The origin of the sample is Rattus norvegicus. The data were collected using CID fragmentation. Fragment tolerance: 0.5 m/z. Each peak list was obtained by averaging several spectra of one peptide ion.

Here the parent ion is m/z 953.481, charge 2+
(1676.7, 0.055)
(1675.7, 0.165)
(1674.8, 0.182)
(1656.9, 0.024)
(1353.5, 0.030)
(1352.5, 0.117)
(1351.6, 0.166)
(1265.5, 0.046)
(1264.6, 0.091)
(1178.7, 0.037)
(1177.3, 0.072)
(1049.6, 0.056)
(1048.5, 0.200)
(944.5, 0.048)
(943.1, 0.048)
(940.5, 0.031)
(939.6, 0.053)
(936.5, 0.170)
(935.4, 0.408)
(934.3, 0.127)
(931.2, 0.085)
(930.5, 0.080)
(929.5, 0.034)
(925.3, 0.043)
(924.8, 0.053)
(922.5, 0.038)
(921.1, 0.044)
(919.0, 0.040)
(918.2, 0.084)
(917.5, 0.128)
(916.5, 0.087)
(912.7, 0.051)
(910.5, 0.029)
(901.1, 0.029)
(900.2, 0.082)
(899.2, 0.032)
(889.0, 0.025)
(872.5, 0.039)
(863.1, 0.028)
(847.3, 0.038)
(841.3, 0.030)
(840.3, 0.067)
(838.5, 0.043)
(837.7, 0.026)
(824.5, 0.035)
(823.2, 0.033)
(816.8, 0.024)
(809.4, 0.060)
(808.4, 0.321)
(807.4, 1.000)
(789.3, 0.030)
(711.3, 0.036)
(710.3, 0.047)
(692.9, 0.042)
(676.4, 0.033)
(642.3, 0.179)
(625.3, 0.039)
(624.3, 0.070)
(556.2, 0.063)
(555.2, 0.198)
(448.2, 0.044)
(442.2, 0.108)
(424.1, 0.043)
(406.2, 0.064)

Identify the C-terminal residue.
R = arginine.

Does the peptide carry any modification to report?
Yes, the peptide has cyclisation to pyroglutamate on Q1.

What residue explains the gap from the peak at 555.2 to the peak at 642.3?
They sit 87.1 apart, and that matches serine (S) (residue mass 87.0).

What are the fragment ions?
448.2 [y4], 710.3 [y6], 807.4 [y7], 935.4 [y8], 1048.5 [y9], 1264.6 [y11], 1351.6 [y12], 676.4 [y12^2], 847.3 [y15^2], 442.2 [b4], 555.2 [b5], 642.3 [b6], 1674.8 [b15], 789.3 [y7-H2O], 917.5 [y8-H2O], 424.1 [b4-H2O], 624.3 [b6-H2O], 840.3 [b8-H2O], 1656.9 [b15-H2O], 944.5 [p-H2O^2], 556.2 [b5 13C], 808.4 [y7 13C], 936.5 [y8 13C], 1049.6 [y9 13C], 1265.5 [y11 13C], 1352.5 [y12 13C], 1675.7 [b15 13C]

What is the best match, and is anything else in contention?
Q[Gln->pyro-Glu]TTQISSELKPYVTDGR [near certain]

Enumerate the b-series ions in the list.
b4, b5, b6 and b15.